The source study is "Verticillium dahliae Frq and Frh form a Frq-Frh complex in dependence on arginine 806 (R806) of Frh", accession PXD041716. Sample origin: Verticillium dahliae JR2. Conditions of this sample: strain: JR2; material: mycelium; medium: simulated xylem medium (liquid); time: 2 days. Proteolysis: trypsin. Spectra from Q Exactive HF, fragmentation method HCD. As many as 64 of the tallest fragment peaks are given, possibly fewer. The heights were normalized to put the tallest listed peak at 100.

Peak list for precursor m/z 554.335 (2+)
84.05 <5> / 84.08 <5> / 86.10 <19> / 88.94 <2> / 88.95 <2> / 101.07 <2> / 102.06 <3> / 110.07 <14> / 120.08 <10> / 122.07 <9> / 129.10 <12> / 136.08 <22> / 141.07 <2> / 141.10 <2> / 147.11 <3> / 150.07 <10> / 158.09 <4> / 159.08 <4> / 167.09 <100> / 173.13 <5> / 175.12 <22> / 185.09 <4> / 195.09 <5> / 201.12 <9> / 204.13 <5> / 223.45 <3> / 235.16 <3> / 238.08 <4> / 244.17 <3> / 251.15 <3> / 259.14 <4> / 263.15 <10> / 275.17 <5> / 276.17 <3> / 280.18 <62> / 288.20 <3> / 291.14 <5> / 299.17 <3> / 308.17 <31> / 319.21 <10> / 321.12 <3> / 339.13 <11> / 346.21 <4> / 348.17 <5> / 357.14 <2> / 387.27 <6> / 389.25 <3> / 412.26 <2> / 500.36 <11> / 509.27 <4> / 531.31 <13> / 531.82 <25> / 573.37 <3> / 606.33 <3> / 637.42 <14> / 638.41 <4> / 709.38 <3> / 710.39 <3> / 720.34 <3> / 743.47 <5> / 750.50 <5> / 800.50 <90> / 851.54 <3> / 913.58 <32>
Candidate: [+57.0215]-HLGGLAIITR, probability 60%; H[+57.0215]LGGLAIITR, probability 30%
Measured neutral mass: 1106.655 Da
Fragment ions for the leading candidate:
* 167.09 = a1
* 800.50 = y8
* 280.18 = a2
* 913.58 = y9
* 308.17 = b2
* 175.12 = y1
* 86.10 = imm. L/I
* 110.07 = imm. H
* 195.09 = b1
* 743.47 = y7
* 259.14 = y2-NH3
* 158.09 = y1-NH3
* 573.37 = y5
* 276.17 = y2
* 606.33 = b6
* 299.17 = GGLA internal
* 389.25 = y3